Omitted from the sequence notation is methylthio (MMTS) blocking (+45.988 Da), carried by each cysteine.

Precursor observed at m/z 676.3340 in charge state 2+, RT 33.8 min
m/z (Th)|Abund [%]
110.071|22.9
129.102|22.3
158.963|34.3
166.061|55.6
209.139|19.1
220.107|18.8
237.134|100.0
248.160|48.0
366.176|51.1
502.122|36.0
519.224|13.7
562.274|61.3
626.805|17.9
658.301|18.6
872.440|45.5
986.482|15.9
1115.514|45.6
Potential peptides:
* VHENPNANIDTK, good
Chemical formula: C56H90N18O21 | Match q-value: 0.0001 | Organism: Saccharomyces cerevisiae | Order not shown by the fragments: P5-D10, T11-K12
Annotation:
m/z 248.160: y2
m/z 872.440: y8
m/z 986.482: y9
m/z 1115.514: y10
m/z 626.805: y11++
m/z 237.134: b2
m/z 366.176: b3
m/z 129.102: y1-H2O
m/z 209.139: a2
m/z 110.071: imm(H)

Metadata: The sample analysed here came from Saccharomyces cerevisiae. Conditions of this sample: material: whole cell lysate, affinity pulldown eluate; medium: YPD; time: mid-exponential phase. Digestion of the proteins employed trypsin. Acquisition instrument: Q Exactive.